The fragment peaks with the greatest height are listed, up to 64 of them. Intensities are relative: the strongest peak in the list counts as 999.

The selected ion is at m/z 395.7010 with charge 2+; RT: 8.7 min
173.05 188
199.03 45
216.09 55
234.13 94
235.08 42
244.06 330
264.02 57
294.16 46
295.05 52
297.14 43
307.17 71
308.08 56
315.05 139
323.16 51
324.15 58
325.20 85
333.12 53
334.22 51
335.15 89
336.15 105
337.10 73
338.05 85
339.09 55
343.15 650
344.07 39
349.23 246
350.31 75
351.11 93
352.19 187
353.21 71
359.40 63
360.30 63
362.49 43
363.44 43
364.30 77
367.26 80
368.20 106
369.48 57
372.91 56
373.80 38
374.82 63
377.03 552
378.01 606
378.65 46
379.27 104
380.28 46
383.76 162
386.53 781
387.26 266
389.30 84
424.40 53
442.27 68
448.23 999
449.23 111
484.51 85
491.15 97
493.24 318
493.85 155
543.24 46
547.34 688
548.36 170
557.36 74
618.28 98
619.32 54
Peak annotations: 234.13 (y2); 349.23 (y3); 448.23 (y4); 547.34 (y5); 618.28 (y6); 173.05 (b2); 244.06 (b3); 343.15 (b4); 442.27 (b5); 557.36 (b6); 325.20 (b4-H2O); 386.53 (precursor-H2O²⁺); 350.31 (y3+i); 449.23 (y4+i); 548.36 (y5+i)
Interpretation: DGAVVDSK
How sure: confident, 99%
Mods: none | Molecular formula: C32H55N9O14 | Calculated mass: 789.3868 Da | Precursor error: +0.8 ppm | Explained intensity: 48% | Bond coverage: 5 of 7 | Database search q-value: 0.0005 | Observed mass: 789.387 Da | Order not shown by the fragments: D1-G2, S7-K8

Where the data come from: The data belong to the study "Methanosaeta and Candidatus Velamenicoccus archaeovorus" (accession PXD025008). The sample: run type: fraction series; organism: Methanosaeta and Candidatus Velamenicoccus archaeovorus (enrichment culture); material: cells; medium: methanogenic medium with limonene as carbon source; fraction: gel slice 02. The proteins underwent trypsin digestion. Recorded with CID fragmentation (instrument: LTQ Orbitrap Velos). The fragment scans are low resolution (about ±0.5 m/z).